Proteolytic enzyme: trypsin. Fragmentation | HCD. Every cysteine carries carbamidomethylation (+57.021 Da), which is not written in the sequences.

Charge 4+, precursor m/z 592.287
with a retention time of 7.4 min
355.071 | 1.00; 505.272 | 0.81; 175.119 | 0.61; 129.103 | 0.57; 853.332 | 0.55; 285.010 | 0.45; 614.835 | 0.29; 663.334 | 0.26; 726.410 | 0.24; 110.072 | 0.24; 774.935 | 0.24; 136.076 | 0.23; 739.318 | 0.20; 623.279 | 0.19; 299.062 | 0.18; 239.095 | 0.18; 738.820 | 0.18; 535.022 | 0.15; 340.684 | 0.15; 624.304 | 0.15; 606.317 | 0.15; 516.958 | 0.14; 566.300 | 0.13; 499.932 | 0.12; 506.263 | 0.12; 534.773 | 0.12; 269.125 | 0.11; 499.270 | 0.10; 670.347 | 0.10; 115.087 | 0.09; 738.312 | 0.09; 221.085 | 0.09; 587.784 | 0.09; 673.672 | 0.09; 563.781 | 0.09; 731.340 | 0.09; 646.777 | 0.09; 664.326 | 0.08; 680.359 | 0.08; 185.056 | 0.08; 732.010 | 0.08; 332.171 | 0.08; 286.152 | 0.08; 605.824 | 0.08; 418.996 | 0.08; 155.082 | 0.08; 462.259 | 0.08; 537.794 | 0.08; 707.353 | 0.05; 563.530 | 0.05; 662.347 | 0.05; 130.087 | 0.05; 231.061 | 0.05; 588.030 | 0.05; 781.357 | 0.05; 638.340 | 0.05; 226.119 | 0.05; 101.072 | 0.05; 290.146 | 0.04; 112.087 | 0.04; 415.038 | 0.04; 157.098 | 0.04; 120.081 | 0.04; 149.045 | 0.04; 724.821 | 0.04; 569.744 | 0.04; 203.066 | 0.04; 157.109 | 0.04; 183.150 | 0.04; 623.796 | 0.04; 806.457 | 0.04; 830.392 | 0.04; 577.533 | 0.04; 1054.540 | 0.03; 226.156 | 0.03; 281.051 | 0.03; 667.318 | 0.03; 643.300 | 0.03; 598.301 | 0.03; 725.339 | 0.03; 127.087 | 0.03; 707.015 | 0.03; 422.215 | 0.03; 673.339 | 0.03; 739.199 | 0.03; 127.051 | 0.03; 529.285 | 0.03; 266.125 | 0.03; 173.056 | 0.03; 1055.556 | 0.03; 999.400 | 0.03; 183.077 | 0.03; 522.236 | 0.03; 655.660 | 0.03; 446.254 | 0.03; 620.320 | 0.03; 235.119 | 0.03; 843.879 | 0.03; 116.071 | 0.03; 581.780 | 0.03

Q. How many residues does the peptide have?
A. The peptide has 20 residues.

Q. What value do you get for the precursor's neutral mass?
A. Taking the proton mass 1.00728 off the m/z and then multiplying by 4 gives 2365.119 Da.

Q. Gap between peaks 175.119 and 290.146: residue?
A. The separation is 115.027, consistent with aspartate (D) at residue mass 115.027.

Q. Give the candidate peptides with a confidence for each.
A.
1. DDTSRYDERPGPSPLPHRDR: confident

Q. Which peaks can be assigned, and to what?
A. {"imm H": 110.072, "imm R-NH3": 112.087, "internal PG-CO": 127.087, "imm Y": 136.076, "internal PG": 155.082, "y1-H2O": 157.109, "y1": 175.119, "a2": 203.066, "b2": 231.061, "internal PH": 235.119, "internal ER": 286.152, "y2": 290.146, "y5-NH3++": 332.171, "y5++": 340.684, "y3": 446.254, "y12+++": 462.259, "y13+++": 505.272, "y9-NH3++": 529.285, "y18++++": 534.773, "y18++++ M+1": 535.022, "y9++": 537.794, "y19++++": 563.530, "y19++++ M+1": 563.781, "y10++": 566.300, "b9++": 569.744, "precursor-H2O++++": 587.784, "precursor-NH3++++": 588.030, "y11-H2O++": 605.824, "y11-NH3++": 606.317, "y11++": 614.835, "b11++": 646.777, "y5-H2O": 662.347, "y5-NH3": 663.334, "y5": 680.359, "b19+++": 731.340, "b6": 738.312, "b13++": 738.820, "b13++ M+1": 739.318, "b15++": 843.879, "b7": 853.332}